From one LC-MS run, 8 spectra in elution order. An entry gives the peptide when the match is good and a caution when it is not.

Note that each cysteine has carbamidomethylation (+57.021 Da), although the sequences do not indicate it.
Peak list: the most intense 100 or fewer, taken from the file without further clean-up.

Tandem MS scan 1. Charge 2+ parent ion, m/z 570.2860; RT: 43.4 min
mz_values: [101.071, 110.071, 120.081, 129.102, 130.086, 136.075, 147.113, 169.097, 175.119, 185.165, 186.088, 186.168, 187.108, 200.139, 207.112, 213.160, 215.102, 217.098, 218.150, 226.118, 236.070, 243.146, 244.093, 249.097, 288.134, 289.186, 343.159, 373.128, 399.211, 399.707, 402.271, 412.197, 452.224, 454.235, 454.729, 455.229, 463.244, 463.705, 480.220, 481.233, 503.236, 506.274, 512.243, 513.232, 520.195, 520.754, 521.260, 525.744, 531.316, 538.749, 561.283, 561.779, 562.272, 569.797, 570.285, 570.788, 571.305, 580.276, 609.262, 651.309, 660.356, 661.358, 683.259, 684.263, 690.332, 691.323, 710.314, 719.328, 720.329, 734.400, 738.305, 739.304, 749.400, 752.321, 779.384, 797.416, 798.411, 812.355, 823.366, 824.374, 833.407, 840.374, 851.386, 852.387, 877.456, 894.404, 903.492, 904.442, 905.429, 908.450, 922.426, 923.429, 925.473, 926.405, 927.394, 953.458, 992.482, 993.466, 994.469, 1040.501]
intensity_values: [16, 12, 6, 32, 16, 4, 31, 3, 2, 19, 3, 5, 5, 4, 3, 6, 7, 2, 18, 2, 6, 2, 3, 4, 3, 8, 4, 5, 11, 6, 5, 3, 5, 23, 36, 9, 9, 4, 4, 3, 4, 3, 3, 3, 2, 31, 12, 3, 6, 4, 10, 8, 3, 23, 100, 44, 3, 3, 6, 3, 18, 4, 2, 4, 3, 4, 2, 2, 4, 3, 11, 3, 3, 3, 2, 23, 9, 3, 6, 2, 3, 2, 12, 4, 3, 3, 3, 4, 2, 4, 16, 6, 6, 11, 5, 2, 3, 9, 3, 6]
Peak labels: Imm-Q at 101.071, Imm-H at 110.071, y1-H2O at 129.102, y1-NH3 at 130.086, y1 at 147.113, a2 at 187.108, y2-H2O at 200.139, b2 at 215.102, y2 at 218.150, internal DQ at 244.093, y3 at 289.186, b3 at 343.159, y7 2+ at 399.211, y4 at 402.271, a4 at 452.224, y8-H2O 2+ at 454.235, y8-NH3 2+ at 454.729, y8-NH3 2+ isotope at 455.229, y8 2+ at 463.244, b4 at 480.220, y9-NH3 2+ at 512.243, y9 2+ at 520.754, y9 2+ isotope at 521.260, y5 at 531.316, p-H2O 2+ at 561.283, p 2+ at 570.285, p 2+ isotope at 570.788, b5 at 609.262, y6 at 660.356, y6 isotope at 661.358, a6 at 710.314, b6 at 738.305, b6 isotope at 739.304, y7 at 797.416, b7 at 851.386, b7 isotope at 852.387, y8-NH3 at 908.450, b8 at 922.426, b8 isotope at 923.429, y8 at 925.473, b9 at 993.466, b9 isotope at 994.469, y9 at 1040.501
Suggested sequence: VDQHEELAAK, 99%

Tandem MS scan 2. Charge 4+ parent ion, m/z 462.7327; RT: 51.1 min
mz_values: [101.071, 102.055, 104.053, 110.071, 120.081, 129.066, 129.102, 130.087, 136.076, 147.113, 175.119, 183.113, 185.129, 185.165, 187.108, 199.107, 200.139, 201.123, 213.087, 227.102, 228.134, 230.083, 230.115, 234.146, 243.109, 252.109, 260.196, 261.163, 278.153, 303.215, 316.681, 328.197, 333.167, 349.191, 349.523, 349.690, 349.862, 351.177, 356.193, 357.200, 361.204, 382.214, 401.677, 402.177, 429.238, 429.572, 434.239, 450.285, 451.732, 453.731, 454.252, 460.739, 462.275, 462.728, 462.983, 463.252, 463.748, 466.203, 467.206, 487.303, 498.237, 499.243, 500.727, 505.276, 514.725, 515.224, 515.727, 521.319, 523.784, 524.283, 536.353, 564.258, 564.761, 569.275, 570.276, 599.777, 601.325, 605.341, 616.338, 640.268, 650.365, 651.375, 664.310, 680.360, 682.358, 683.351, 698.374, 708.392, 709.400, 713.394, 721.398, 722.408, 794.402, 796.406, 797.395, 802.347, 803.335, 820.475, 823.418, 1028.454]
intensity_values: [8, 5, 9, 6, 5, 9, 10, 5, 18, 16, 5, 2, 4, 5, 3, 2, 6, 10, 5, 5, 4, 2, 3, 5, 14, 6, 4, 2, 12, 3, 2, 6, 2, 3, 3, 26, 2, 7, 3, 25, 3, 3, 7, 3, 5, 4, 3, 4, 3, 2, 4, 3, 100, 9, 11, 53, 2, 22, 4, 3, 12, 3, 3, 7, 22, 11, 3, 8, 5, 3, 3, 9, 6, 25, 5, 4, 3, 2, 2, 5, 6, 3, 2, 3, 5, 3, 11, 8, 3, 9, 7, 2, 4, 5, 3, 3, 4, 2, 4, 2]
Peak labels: a1 at 101.071, Imm-E at 102.055, Imm-F at 120.081, Imm-Y at 136.076, y1 at 175.119, y4 2+ at 261.163, y2 at 303.215, y5-H2O 2+ at 316.681, y6 2+ at 361.204, b7 2+ at 401.677, b7 2+ isotope at 402.177, y3 at 450.285, p 4+ at 462.728, p 4+ isotope at 462.983, b9 2+ at 514.725, b9 2+ isotope at 515.224, b9 2+ 2nd isotope at 515.727, y4 at 521.319, y9 2+ at 523.784, y9 2+ isotope at 524.283, b10 2+ at 564.258, b10 2+ isotope at 564.761, b11 2+ at 599.777, y5 at 650.365, y6 at 721.398, y6 isotope at 722.408, b7 at 802.347, y7 at 820.475
Suggested sequence: QAD[Dehydrated]REGYPEVAEAFKR, 45% or QADRE[Dehydrated]GYPEVAEAFKR, 25% or QADREGYPE[Dehydrated]VAEAFKR, 5%

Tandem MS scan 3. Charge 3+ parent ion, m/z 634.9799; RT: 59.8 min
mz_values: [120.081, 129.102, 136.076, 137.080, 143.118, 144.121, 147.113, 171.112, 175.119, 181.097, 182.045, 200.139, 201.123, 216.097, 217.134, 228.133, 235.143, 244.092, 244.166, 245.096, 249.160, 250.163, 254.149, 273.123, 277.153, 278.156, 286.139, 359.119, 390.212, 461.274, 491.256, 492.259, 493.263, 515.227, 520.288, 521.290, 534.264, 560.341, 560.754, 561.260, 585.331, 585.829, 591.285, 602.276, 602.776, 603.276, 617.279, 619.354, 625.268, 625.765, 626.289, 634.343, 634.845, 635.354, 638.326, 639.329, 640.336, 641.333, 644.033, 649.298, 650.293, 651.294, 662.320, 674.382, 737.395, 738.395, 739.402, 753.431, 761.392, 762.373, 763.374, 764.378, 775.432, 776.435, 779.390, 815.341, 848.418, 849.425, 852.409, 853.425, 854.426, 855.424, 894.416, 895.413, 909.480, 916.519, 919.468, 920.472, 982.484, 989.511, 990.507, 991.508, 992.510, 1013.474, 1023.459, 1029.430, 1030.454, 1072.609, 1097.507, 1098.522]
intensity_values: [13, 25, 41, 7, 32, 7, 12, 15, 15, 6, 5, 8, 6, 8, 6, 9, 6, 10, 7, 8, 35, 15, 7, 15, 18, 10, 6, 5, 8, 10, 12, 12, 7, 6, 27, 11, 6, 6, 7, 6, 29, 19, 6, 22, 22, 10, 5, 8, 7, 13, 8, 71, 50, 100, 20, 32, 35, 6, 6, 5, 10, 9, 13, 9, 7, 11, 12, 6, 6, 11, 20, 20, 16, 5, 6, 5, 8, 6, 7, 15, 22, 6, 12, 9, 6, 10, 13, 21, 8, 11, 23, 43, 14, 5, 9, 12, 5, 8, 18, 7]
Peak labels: y1-H2O at 129.102, y1 at 147.113, a2 at 201.123, y4 at 461.274, b9 2+ at 515.227, y5 at 560.341, y6 at 674.382, y7 at 775.432, y7 isotope at 776.435, b7 at 815.341, b9 at 1029.430
Suggested sequence: N[Deamidated]LCHSTTVDVTNVSQVK, 70%

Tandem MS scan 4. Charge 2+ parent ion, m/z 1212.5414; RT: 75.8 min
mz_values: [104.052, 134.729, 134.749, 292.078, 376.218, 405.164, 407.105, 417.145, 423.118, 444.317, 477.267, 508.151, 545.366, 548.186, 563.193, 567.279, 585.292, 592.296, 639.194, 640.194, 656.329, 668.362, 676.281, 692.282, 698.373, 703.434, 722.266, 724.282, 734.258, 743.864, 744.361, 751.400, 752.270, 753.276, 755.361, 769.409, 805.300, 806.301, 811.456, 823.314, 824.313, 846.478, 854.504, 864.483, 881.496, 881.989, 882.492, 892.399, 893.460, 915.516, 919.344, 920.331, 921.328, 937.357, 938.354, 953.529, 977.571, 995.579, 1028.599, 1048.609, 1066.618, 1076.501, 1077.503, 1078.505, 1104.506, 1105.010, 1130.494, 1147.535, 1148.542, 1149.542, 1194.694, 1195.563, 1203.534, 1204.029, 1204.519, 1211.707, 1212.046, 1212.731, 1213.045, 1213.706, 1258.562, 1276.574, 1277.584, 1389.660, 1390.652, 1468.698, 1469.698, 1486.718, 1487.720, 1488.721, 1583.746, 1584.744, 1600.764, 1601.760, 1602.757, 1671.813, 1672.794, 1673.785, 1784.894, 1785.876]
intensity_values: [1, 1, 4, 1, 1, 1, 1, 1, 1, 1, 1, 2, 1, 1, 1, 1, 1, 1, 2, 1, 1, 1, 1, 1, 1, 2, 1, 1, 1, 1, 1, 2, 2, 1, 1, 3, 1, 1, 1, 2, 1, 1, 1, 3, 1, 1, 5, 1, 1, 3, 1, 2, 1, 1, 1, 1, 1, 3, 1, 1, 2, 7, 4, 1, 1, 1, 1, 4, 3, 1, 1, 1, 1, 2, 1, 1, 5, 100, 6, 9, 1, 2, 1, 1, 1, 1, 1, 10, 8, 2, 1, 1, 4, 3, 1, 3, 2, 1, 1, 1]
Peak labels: Imm-M at 104.052, internal MC at 292.078, y3 at 376.218, internal CML at 405.164, internal DMC at 407.105, internal MCM at 423.118, y4 at 477.267, b4 at 508.151, y5 at 592.296, b5 at 639.194, b5 isotope at 640.194, a6 at 724.282, b6-H2O at 734.258, y13 2+ at 743.864, y13 2+ isotope at 744.361, b6 at 752.270, b6 isotope at 753.276, y6 at 755.361, b7-H2O at 805.300, b7-H2O isotope at 806.301, b7 at 823.314, b7 isotope at 824.313, y7 at 892.399, b8-H2O at 919.344, b8-NH3 at 920.331, b8-NH3 isotope at 921.328, b8 at 937.357, b8 isotope at 938.354, y9 at 1076.501, y9 isotope at 1077.503, y9 2nd isotope at 1078.505, y10-NH3 at 1130.494, y10 at 1147.535, y10 isotope at 1148.542, y10 2nd isotope at 1149.542, p-NH3 2+ at 1203.534, p-NH3 2+ isotope at 1204.029, y11-H2O at 1258.562, y11 at 1276.574, y11 isotope at 1277.584, y12 at 1389.660, y12 isotope at 1390.652, y13-H2O at 1468.698, y13-NH3 at 1469.698, y13 at 1486.718, y13 isotope at 1487.720, y13 2nd isotope at 1488.721, y14-NH3 at 1583.746, y14-NH3 isotope at 1584.744, y14 at 1600.764, y14 isotope at 1601.760, y14 2nd isotope at 1602.757, y15 at 1671.813, y16 at 1784.894
Suggested sequence: TDMCMLANPLEAPSHYDTTQK as its M+1 isotope, 99%

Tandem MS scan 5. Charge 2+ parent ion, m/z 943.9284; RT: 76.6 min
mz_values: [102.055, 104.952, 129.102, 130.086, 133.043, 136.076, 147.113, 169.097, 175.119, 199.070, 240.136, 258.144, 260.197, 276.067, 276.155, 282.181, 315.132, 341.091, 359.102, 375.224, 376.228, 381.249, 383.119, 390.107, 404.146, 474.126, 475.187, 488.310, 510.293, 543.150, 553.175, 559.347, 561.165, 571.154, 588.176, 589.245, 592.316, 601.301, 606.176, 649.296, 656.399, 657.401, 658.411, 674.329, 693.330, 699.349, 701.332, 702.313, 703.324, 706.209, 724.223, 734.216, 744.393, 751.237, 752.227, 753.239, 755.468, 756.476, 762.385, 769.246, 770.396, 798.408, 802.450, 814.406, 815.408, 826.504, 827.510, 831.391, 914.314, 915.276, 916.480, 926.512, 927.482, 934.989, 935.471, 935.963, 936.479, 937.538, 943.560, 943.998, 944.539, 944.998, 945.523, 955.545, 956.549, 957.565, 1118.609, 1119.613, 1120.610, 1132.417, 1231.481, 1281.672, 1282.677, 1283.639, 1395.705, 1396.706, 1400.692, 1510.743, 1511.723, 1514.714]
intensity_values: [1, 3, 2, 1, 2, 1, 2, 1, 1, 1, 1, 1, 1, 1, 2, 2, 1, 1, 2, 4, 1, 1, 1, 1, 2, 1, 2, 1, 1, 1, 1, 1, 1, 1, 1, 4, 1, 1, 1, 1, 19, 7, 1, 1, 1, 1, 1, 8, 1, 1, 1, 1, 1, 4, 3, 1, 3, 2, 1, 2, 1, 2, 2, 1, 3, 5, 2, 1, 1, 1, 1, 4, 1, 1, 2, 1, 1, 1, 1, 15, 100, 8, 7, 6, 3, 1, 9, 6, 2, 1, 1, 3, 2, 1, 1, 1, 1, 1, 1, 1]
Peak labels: a1 at 102.055, y1-H2O at 129.102, y1-NH3 at 130.086, Imm-C(cam) at 133.043, Imm-Y at 136.076, y1 at 147.113, internal PA at 169.097, b2-H2O at 199.070, y2-H2O at 258.144, internal CN[Deamidated] at 276.067, y2 at 276.155, internal PAI at 282.181, b3-H2O at 359.102, y3 at 375.224, y3 isotope at 376.228, internal VPAI at 381.249, internal CN[Deamidated]N at 390.107, b4-H2O at 474.126, y4 at 488.310, internal PAIVE at 510.293, internal CN[Deamidated]NY at 553.175, y5 at 559.347, b5-H2O at 588.176, b5 at 606.176, y6 at 656.399, y6 isotope at 657.401, y6 2nd isotope at 658.411, b6-H2O at 751.237, b6-NH3 at 752.227, y7 at 755.468, y7 isotope at 756.476, b6 at 769.246, y8 at 826.504, y8 isotope at 827.510, b7-NH3 at 915.276, y9-H2O at 937.538, y9 at 955.545, y9 isotope at 956.549, y10 at 1118.609, y10 isotope at 1119.613, y10 2nd isotope at 1120.610, y11 at 1281.672, y11 isotope at 1282.677, y12 at 1395.705, y12 isotope at 1396.706, y13 at 1510.743
Suggested sequence: ESCN[Deamidated]NYYEAVPAIVEK, 98%

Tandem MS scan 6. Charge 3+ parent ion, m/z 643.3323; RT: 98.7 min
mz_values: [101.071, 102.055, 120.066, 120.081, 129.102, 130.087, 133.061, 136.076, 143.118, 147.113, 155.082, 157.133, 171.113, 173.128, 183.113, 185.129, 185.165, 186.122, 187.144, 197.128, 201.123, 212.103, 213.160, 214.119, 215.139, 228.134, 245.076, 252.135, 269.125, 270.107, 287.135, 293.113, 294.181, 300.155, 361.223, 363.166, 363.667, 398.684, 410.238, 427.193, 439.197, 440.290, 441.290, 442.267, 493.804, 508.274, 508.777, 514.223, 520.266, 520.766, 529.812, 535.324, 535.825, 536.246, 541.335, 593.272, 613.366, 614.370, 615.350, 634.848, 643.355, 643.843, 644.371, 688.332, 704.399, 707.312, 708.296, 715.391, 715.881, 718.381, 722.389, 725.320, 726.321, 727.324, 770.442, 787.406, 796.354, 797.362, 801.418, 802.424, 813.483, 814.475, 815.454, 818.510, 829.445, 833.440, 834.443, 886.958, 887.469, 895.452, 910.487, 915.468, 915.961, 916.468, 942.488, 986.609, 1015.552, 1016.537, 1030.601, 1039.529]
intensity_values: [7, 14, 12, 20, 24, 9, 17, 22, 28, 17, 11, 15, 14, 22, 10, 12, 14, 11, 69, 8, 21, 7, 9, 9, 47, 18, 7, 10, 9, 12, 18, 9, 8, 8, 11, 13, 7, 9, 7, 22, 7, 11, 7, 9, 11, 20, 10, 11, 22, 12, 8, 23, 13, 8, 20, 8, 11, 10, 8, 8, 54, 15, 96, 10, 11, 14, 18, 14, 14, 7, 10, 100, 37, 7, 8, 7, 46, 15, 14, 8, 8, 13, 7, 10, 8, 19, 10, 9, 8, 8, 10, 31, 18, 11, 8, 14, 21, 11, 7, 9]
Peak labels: Imm-E at 102.055, y1 at 133.061, Imm-Y at 136.076, a2 at 187.144, b2-H2O at 197.128, b2 at 215.139, y3-H2O at 269.125, y3-NH3 at 270.107, y3 at 287.135, y5 at 427.193, internal LINV at 440.290, b4 at 442.267, y6 at 514.223, internal PNSGT[Dehydrated]P at 536.246, b5 at 541.335, b6 at 704.399, y8-H2O at 707.312, y8-NH3 at 708.296, y8 at 725.320, y8 isotope at 726.321, y8 2nd isotope at 727.324, y9 at 796.354, y9 isotope at 797.362, b7 at 833.440, b7 isotope at 834.443, b9-H2O at 1015.552, b9-NH3 at 1016.537
Suggested sequence: TLINVYEVTVAPNSGT[Dehydrated]PGN, 80% or TLINVYEVTVAPNS[Dehydrated]GTPGN, 10%

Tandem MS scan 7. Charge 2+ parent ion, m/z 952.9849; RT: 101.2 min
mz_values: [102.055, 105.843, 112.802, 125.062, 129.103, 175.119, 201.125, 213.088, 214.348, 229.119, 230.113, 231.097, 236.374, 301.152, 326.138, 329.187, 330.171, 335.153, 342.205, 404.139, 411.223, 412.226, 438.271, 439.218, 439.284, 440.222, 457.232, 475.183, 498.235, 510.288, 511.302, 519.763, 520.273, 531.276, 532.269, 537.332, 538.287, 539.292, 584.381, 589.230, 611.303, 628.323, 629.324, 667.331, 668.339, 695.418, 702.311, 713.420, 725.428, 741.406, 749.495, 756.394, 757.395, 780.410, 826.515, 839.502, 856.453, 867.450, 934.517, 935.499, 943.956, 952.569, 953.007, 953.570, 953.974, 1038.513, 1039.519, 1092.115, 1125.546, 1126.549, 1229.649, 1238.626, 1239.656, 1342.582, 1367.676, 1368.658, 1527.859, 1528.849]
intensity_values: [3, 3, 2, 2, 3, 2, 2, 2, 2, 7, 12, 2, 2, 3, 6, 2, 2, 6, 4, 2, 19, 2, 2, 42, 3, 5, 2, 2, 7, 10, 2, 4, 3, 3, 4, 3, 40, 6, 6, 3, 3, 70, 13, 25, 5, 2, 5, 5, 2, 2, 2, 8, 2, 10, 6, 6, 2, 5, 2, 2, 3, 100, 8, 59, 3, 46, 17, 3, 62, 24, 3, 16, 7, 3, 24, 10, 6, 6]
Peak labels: a1 at 102.055, y1 at 175.119, a2 at 201.125, b2 at 229.119, b3 at 326.138, y2 at 335.153, internal LVE at 342.205, a4 at 411.223, a4 isotope at 412.226, b4 at 439.218, b4 isotope at 440.222, y9 2+ at 519.763, b5-H2O at 520.273, y4 at 531.276, b5 at 538.287, b5 isotope at 539.292, y5-NH3 at 611.303, y5 at 628.323, y5 isotope at 629.324, b6 at 667.331, b6 isotope at 668.339, y6 at 756.394, y6 isotope at 757.395, b7 at 780.410, b8 at 867.450, y9 at 1038.513, y9 isotope at 1039.519, y10 at 1125.546, y10 isotope at 1126.549, y11 at 1238.626, y12 at 1367.676
Suggested sequence: EVD[Dehydrated]LVEISPNAQPPVCR, 70%

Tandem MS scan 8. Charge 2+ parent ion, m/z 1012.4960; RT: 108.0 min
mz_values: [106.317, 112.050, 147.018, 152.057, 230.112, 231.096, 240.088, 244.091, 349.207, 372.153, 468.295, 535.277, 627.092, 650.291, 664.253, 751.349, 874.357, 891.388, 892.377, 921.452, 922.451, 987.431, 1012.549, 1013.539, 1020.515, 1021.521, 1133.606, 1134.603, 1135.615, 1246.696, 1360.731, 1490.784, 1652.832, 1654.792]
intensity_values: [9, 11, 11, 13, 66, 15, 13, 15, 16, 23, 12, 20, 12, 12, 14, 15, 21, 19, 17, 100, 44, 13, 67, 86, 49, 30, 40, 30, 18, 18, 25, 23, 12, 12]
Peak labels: internal ET at 231.096, b3 at 244.091, y3 at 349.207, b4 at 372.153, y5 at 535.277, y6 at 650.291, b6 at 664.253, y7 at 751.349, b8-NH3 at 874.357, b8 at 891.388, y9 at 921.452, y9 isotope at 922.451, b9-NH3 at 987.431, y10 at 1020.515, y10 isotope at 1021.521, y11 at 1133.606, y11 isotope at 1134.603, y11 2nd isotope at 1135.615, y12 at 1246.696, y13 at 1360.731, y15 at 1652.832
Suggested sequence: N[Deamidated]GAQYENLLVGLTDGETTK, 95%

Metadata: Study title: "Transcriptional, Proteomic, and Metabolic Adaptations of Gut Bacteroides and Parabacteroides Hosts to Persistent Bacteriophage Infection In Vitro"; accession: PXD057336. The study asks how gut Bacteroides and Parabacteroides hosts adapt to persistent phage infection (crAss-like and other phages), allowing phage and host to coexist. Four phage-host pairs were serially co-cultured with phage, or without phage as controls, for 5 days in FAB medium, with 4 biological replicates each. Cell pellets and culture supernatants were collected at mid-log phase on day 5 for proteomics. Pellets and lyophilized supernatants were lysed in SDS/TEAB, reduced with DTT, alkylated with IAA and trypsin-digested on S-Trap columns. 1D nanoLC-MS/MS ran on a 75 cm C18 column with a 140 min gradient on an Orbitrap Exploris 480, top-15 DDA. The digest was prepared with trypsin. Fragmentation by HCD; spectra measured on Orbitrap Exploris 480.